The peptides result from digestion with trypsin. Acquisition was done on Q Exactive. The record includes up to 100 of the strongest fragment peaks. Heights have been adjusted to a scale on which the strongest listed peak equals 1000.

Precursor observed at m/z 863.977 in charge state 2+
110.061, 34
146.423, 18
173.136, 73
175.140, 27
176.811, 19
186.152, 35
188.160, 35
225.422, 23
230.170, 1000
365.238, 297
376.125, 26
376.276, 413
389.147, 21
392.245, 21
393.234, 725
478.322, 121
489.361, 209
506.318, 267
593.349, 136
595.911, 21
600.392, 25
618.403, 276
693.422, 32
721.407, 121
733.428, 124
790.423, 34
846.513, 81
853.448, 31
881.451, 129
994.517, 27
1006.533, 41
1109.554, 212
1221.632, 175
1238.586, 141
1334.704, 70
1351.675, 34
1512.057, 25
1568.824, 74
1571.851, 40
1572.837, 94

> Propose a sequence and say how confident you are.
1) (tmt)-YISQC(cam)IDEIK(tmt) (prob. 99%)

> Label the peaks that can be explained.
376.276: y1
489.361: y2
618.403: y3
733.428: y4
846.513: y5
1221.632: y8
393.234: b1
506.318: b2
593.349: b3
721.407: b4
994.517: b6
1109.554: b7
1238.586: b8
1351.675: b9
600.392: y3-H2O
365.238: a1
478.322: a2
389.147: int C(cam)ID
230.170: tag ion

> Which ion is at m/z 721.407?
m/z: 721.407 | Ion: b4 | Description: the first 4 residues (YISQ), charge 1+

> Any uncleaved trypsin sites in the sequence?
None were missed.

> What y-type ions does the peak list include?
y1, y2, y3, y4, y5 and y8.